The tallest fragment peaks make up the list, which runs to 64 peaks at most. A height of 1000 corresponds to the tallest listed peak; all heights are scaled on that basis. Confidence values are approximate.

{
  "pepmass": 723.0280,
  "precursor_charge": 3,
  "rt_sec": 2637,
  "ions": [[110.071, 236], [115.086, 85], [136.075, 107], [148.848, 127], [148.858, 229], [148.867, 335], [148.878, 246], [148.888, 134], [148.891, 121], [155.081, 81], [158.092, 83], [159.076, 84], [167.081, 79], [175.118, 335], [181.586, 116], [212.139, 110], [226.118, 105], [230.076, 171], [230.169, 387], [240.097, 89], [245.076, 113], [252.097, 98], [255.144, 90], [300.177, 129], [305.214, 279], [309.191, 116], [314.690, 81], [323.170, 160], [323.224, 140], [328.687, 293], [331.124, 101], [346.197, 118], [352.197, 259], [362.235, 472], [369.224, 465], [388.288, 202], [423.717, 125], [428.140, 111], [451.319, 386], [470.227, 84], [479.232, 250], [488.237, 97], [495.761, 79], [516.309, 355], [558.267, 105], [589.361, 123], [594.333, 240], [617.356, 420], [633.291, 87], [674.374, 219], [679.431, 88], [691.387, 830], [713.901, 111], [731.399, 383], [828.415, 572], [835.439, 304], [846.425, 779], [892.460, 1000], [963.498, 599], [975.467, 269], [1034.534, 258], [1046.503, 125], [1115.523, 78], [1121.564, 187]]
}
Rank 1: [TMTpro]-GPGTGGDEASAAGGSPPQPPR
How sure: 0.99
Mods: a TMTpro tag on the N-terminus
Elemental formula: C84[13C]7H144N26[15N]2O33
Precursor error: -0.2 ppm
Matched intensity: 66%
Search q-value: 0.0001
Organism: Mus musculus
Order taken from the database: P2-G3, G14-S15, P17-Q18
Labelled peaks:
155.08: int(PG)
158.09: y1-17
159.08: int(GT)
175.12: y1
226.12: int(PQ)
230.08: int(GGD)
245.08: int(DE)
255.14: y2-17
305.21: tag ion
323.17: int(PPQ)
331.12: int(TGGD)
346.20: y6^2
352.20: y3-17
362.24: b1
369.22: y3
516.31: b3
589.36: a4
594.33: y5
617.36: b4
674.37: b5
691.39: y6
731.40: b6
828.42: b7-18
835.44: y8
846.43: b7
892.46: y9
963.50: y10
975.47: b8
1034.53: y11
1046.50: b9
1115.52: b10-18
1121.56: y12

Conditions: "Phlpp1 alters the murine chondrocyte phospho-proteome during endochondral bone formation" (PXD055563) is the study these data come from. organism=Mus musculus. Sample conditions: material: chondrocytes; extract: total protein (unenriched); fraction: 11. Enzyme used for proteolysis: trypsin. Note that the instrument was Orbitrap Fusion Lumos.